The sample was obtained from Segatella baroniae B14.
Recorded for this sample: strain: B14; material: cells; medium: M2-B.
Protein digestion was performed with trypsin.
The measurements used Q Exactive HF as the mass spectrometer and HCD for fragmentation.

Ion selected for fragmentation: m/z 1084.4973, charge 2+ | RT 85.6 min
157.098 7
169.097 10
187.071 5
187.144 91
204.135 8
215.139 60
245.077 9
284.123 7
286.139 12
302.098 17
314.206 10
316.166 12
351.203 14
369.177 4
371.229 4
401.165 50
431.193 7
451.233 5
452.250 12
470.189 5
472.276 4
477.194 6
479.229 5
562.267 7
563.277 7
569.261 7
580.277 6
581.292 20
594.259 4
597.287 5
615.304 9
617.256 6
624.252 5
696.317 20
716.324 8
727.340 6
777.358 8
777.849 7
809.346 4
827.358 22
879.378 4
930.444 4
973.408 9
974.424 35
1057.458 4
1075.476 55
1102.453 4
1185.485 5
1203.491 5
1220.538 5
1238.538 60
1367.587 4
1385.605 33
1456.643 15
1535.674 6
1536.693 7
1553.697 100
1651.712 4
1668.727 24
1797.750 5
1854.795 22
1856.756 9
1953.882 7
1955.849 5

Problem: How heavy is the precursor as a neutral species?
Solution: 2166.980 Da, obtained as 2 × (m/z − 1.00728).

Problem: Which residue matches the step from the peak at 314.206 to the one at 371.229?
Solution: The gap is 57.023, which matches glycine (G), residue mass 57.021.

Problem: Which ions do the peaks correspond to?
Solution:
ion	m/z
y2+	204.14
y3+	351.20
y4+	452.25
y5+	581.29
y6+	696.32
y7+	827.36
y8+	974.42
y9+	1075.48
y10+	1238.54
y11+	1385.61
y12+	1456.64
y13+	1553.70
y13++	777.36
y14+	1668.73
y15+	1797.75
y16+	1854.80
b2+	215.14
b3+	314.21
b4+	371.23
b6+	615.30
b9+	930.44
y5-H2O+	563.28
y7-H2O+	809.35
y9-H2O+	1057.46
y10-H2O+	1220.54
y11-H2O+	1367.59
y13-H2O+	1535.67
y14-NH3+	1651.71
b6-H2O+	597.29
a2+	187.14
internal VG	157.10
internal PA	169.10
internal GE	187.07
internal ED	245.08
internal DPA	284.12
internal VGE	286.14
internal GED	302.10
internal PAF	316.17
internal VGED	401.17
internal DPAF	431.19
internal PAFY	479.23
internal PAFYT	580.28
internal PAFYTF	727.34

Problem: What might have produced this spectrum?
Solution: TIVGEDPAFYTFMDETFGK
Match confidence: 99%
Other contenders: none close

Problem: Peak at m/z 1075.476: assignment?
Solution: The peak at m/z 1075.476 is assigned to y9+, which represents the last 9 residues (TFMDETFGK), charge 1+.

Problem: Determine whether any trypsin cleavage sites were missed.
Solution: Missed cleavages: none.

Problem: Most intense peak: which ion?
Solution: mz=1553.697; ion=y13+; description=the last 13 residues (PAFYTFMDETFGK), charge 1+

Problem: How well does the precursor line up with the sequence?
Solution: By calculation the m/z is 1084.4983, which means an error of -0.9 ppm.